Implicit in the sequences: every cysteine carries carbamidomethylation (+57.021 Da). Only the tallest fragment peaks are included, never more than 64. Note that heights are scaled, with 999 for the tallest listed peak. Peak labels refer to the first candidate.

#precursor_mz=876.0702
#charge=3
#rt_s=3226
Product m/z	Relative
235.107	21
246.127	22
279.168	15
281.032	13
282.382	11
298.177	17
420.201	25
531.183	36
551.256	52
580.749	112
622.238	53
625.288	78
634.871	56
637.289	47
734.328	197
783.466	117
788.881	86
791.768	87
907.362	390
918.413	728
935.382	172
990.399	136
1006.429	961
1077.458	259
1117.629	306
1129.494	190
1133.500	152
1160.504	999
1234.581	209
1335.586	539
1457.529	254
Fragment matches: y2 (279.168), y6 (734.328), y8 (918.413), y10 (1133.500), y12 (1335.586), b9 (907.362), b10 (1006.429), b11 (1077.458), b12-H2O (1160.504), internal PGTCD (531.183)
Proposed peptide: APGTCDFTGVATITTTNPSHGTCLF 0.90
Modified residues: only the fixed ones
Calculated mass: 2625.1839 Da
Error: +1.8 ppm
Matched intensity: 67%
Bond coverage: 8 of 24
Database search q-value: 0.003
Cleavage: one end was not made by the enzyme

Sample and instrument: Cleaved with trypsin. Spectrometer: Q Exactive.